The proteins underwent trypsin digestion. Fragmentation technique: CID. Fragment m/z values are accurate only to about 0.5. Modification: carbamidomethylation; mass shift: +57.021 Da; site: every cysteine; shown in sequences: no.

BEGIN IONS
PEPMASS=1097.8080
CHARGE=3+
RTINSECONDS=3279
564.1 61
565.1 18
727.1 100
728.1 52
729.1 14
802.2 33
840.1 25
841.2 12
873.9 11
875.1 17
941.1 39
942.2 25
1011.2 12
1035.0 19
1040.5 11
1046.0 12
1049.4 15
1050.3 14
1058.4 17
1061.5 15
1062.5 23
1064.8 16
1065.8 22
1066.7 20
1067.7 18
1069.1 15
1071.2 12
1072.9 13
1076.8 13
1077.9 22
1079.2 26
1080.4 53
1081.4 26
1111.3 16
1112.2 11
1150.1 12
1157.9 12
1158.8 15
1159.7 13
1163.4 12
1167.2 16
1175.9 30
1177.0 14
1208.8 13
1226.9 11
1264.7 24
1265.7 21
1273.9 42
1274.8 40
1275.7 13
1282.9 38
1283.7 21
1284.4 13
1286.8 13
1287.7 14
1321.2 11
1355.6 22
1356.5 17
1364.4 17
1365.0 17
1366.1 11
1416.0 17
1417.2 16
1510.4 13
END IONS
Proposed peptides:
1) ENSMGSIQEDSKEGEGEDEEGLTIYPYER 0.90
Modifications: none
Molecular formula: C136H207N35O58S
Monoisotopic mass: 3290.4045 Da
Error: -0.7 ppm
Backbone bonds with an ion: 7 of 28
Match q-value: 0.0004
What each peak is: y5 727.1, y4 564.1, y5 M+1 728.1, b24-H2O^2+ 1273.9, y7 941.1, b24^2+ 1282.9, b15-H2O^2+ 802.2, b22^2+ 1175.9, y7 M+1 942.2, y6 840.1, y4 M+1 565.1, b25^2+ 1364.4, y9 1111.3, y20^2+ 1158.8, y22^2+ 1286.8, y6 M+1 841.2, y9 M+1 1112.2